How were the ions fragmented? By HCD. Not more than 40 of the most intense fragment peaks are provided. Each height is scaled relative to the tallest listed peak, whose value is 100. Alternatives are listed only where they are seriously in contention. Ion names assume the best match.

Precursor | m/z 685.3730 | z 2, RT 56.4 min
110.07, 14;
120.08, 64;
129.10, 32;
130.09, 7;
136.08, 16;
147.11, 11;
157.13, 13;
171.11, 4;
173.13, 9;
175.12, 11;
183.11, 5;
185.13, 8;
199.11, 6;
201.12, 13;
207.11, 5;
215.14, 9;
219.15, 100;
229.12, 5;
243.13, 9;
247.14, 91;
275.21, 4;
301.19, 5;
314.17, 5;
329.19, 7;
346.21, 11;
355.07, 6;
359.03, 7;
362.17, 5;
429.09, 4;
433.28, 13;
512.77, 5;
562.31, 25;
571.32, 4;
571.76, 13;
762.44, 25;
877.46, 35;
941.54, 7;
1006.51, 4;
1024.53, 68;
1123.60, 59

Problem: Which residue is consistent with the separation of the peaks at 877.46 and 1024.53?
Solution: The gap is 147.07, which matches phenylalanine (F), residue mass 147.07.

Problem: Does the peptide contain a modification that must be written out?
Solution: Negative.

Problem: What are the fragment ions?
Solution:
y1 +K	147.11
y2 +K	275.21
y4 +SA	433.28
y7 +SIE	762.44
y8 +D	877.46
y9 +F	1024.53
y9 2+	512.77
y10 +V	1123.60
y10 2+	562.31
b2 +FV	247.14
b3 +V	346.21
y1-H2O	129.10
y1-NH3	130.09
y9-H2O	1006.51
a2	219.15
int. SI-CO	173.13
int. SI-H2O	183.11
int. SI	201.12
int. IE-CO	215.14
int. IE	243.13
int. VFD	362.17
F immonium	120.08

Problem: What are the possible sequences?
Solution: FVVFDSIESAKK (confidence 99%)

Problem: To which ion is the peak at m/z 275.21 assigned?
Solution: The peak at m/z 275.21 is y2: the last 2 residues (KK), charge 1+.

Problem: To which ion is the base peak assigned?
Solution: The ion a2 gives the peak at m/z 219.15; it corresponds to the first 2 residues (FV), charge 1+, minus CO.